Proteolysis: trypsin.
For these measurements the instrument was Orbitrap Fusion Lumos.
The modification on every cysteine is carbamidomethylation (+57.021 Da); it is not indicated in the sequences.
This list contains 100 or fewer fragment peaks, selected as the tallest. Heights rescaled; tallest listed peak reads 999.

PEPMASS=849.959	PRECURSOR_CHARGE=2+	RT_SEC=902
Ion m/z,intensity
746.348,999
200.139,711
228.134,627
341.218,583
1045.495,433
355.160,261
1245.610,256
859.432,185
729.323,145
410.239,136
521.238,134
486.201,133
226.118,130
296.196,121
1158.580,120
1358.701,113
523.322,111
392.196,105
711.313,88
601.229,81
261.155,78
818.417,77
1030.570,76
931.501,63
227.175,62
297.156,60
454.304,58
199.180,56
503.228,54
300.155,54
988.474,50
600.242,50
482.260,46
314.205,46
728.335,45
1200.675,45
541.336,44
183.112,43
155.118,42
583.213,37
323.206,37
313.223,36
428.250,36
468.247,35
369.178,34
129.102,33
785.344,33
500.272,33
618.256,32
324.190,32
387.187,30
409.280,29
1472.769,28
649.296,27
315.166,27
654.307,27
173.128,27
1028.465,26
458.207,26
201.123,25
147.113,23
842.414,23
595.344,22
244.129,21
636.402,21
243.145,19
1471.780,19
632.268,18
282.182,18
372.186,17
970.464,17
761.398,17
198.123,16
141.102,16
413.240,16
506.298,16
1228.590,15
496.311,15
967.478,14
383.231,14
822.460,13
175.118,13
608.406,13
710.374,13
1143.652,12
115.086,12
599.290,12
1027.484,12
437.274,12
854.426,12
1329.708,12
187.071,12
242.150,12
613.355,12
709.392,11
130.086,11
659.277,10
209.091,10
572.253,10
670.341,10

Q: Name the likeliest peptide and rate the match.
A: NILLSIGELPQEMNK (99%)

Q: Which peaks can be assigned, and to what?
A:
m/z 129.102: y1-H2O
m/z 130.086: y1-NH3
m/z 147.113: y1
m/z 173.128: internal LS-CO
m/z 183.112: internal LS-H2O
m/z 187.071: internal GE
m/z 198.123: internal PQ-CO
m/z 199.180: internal IL-CO
m/z 200.139: a2
m/z 201.123: internal LS
m/z 226.118: internal PQ
m/z 227.175: internal IL
m/z 228.134: b2
m/z 243.145: y2-H2O
m/z 244.129: y2-NH3
m/z 261.155: y2
m/z 296.196: internal LLS-H2O
m/z 300.155: internal IGE
m/z 313.223: a3
m/z 314.205: internal LLS
m/z 323.206: b3-H2O
m/z 324.190: b3-NH3
m/z 341.218: b3
m/z 355.160: internal PQE
m/z 387.187: internal SIGE
m/z 392.196: y3
m/z 413.240: internal IGEL
m/z 437.274: b4-NH3
m/z 454.304: b4
m/z 468.247: internal ELPQ
m/z 486.201: internal PQEM
m/z 503.228: y4-H2O
m/z 521.238: y4
m/z 523.322: b5-H2O
m/z 541.336: b5
m/z 600.242: internal PQEMN
m/z 632.268: y5-NH3
m/z 636.402: b6-H2O
m/z 649.296: y5
m/z 728.335: y6-H2O
m/z 729.323: y6-NH3
m/z 746.348: y6
m/z 859.432: y7
m/z 970.464: y8-H2O
m/z 988.474: y8
m/z 1027.484: y9-H2O
m/z 1028.465: y9-NH3
m/z 1045.495: y9
m/z 1158.580: y10
m/z 1228.590: y11-NH3
m/z 1245.610: y11
m/z 1358.701: y12
m/z 1471.780: y13

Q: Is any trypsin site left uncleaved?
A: It has none.

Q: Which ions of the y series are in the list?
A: y1, y2, y3, y4, y5, y6, y7, y8, y9, y10, y11, y12 and y13.

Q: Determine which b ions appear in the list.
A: b2, b3, b4 and b5.